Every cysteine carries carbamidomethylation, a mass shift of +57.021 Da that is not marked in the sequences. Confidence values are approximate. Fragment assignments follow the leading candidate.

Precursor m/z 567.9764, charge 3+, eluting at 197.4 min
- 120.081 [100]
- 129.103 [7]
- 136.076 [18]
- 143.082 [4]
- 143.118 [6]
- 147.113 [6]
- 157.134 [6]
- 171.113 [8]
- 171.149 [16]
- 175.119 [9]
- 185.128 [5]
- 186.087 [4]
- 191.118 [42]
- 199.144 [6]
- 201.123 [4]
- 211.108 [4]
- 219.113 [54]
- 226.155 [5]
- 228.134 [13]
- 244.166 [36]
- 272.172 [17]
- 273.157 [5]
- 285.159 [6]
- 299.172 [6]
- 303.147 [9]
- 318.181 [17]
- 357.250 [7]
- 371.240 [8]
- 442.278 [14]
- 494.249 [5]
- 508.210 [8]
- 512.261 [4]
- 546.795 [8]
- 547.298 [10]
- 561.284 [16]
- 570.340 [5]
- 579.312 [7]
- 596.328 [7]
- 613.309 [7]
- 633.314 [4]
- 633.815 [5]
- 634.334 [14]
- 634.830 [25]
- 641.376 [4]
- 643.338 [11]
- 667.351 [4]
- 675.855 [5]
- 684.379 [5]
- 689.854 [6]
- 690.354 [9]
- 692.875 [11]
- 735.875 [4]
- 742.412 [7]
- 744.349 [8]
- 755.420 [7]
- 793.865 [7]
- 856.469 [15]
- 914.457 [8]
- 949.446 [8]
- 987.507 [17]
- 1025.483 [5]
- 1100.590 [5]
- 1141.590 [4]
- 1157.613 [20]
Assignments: 147.113: y1 +K, 244.166: y2 +P, 357.250: y3 +L, 641.376: y5 +FH, 755.420: y6 +N, 856.469: y7 +T, 987.507: y8 +M, 1100.590: y9 +L, 1157.613: y10 +G, 579.312: y10 2+, 643.338: y11 2+ +Q, 692.875: y12 2+ +V, 742.412: y13 2+ +V, 219.113: b2 +FA, 318.181: b3 +V, 129.103: y1-H2O, 226.155: y2-H2O, 634.334: y11-H2O 2+, 634.830: y11-NH3 2+, 191.118: a2, 143.118: AV-CO internal, 171.113: AV internal, 171.149: VV-CO internal, 186.087: QG internal, 199.144: VV internal, 228.134: VQ internal, 285.159: VQG internal, 299.172: QGL internal, 512.261: NFHL internal, 120.081: Imm-F
Leading candidate: FAVVQGLMTNFHLPK
Posterior probability: 0.99
Close rivals: none close
PTMs: none | Molecular formula: C80H124N20O19S | Calculated monoisotopic mass: 1700.9072 Da | Mass error: +0.1 ppm | Matched intensity: 66% | Backbone bonds with an ion: 12 of 14 | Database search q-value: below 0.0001 | Observed mass: 1700.907 Da

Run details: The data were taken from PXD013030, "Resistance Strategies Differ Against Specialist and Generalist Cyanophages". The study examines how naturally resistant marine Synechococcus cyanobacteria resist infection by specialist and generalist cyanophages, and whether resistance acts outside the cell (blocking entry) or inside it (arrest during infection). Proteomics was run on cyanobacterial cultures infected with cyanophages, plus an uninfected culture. The sample: organism: Synechococcus; treatment: cyanophage infection. Cleaved with trypsin. Instrument used: Q Exactive. Fragmentation used: HCD.